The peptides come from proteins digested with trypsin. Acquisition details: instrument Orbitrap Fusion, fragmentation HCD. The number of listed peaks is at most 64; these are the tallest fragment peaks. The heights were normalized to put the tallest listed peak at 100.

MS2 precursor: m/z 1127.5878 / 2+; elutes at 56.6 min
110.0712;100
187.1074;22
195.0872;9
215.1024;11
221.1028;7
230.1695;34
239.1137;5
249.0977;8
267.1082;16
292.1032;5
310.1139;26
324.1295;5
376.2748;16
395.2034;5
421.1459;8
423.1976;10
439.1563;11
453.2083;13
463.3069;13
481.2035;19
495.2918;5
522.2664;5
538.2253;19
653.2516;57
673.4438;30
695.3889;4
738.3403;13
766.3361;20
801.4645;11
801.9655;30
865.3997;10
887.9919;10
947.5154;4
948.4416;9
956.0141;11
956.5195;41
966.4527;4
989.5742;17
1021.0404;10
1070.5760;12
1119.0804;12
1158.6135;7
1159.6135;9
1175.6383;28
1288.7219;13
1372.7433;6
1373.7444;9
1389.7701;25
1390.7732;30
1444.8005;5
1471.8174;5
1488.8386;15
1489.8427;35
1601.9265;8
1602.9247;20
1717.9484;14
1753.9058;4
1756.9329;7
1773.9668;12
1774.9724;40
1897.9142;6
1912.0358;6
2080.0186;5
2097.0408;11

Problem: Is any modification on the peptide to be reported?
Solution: Yes: carbamidomethylation on C13 and a TMT 6/10/11-plex tag on K18.

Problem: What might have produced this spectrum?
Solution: DVEHGDIVTIGEC[Carbamidomethyl]RPLSK[TMT6plex]
Match confidence: 99%
Alternatives: nothing close

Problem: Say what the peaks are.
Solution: 376.2748 (y1 +K[TMT6plex]), 463.3069 (y2 +S), 673.4438 (y4 +PL), 989.5742 (y6 +C[Carbamidomethyl]R), 1175.6383 (y8 +GE), 1288.7219 (y9 +I), 1389.7701 (y10 +T), 695.3889 (y10(2+)), 1488.8386 (y11 +V), 1601.9265 (y12 +I), 801.4645 (y12(2+)), 1773.9668 (y14 +GD), 956.0141 (y15(2+) +H), 215.1024 (b2 +DV), 481.2035 (b4 +EH), 538.2253 (b5 +G), 653.2516 (b6 +D), 766.3361 (b7 +I), 865.3997 (b8 +V), 966.4527 (b9 +T), 1158.6135 (y8-17), 1372.7433 (y10-17), 1471.8174 (y11-17), 1756.9329 (y14-17), 948.4416 (b9-18), 187.1074 (a2), 453.2083 (a4), 738.3403 (a7), 1119.0804 (prec-17(2+)), 195.0872 (int. HG), 239.1137 (int. EH-28), 249.0977 (int. EH-18), 267.1082 (int. EH), 310.1139 (int. HGD), 324.1295 (int. EHG), 423.1976 (int. VEHG), 439.1563 (int. EHGD), 110.0712 (imm. H), 230.1695 (intact tag), 1159.6135 (y8-17 iso1), 1373.7444 (y10-17 iso1), 1390.7732 (y10 iso1)

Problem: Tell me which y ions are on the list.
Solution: y1, y2, y4, y6, y8, y9, y10, y11, y12, y14 and y15.

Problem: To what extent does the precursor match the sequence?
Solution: From the calculated m/z, 1127.5886, an error of -0.7 ppm follows.